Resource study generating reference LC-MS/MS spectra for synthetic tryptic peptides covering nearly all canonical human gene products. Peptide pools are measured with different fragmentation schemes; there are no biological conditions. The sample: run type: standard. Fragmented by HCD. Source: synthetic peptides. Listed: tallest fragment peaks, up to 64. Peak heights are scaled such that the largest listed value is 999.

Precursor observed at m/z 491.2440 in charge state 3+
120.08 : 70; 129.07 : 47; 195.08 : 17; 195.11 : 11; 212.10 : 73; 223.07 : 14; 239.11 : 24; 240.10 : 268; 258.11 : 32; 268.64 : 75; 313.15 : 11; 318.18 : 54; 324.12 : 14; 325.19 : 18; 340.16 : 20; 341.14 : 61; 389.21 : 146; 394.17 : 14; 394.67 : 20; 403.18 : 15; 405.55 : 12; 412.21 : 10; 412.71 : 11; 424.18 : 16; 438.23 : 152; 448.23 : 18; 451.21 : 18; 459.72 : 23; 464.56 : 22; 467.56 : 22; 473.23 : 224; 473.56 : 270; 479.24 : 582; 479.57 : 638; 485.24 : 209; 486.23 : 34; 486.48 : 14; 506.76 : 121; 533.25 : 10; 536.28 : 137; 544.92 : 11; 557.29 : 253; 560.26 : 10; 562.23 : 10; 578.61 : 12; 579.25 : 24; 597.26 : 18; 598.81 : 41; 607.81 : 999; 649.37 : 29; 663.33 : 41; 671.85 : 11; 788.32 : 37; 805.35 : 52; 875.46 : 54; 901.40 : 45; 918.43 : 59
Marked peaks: 318.18 (y3), 389.21 (y4), 195.11 (y4++), 536.28 (y5), 268.64 (y5++), 649.37 (y6), 325.19 (y6++), 875.46 (y8), 438.23 (y8++), 506.76 (y9++), 557.29 (y10++), 607.81 (y11++), 405.55 (y11+++), 671.85 (y12++), 448.23 (y12+++), 258.11 (b2), 597.26 (b5), 598.81 (y11-H2O++), 663.33 (y12-NH3++), 240.10 (b2-H2O), 341.14 (b3-H2O), 579.25 (b5-H2O), 805.35 (b7-H2O), 403.18 (b7-H2O++), 918.43 (b8-H2O), 459.72 (b8-H2O++), 533.25 (b9-H2O++), 485.24 (parent-H2O+++), 129.07 (AG internal), 239.11 (TH internal), 340.16 (TTH internal), 120.08 (F immonium)
Peptide candidates:
1) EQTTHPELFAGNK - high
Molecular formula: C64H98N18O22
Calculated mass: 1470.7103 Da
Error: -0.1 ppm
Bonds covered: 9 of 12
Neutral mass: 1470.710 Da
Order taken from the database: P6-E7, G11-K13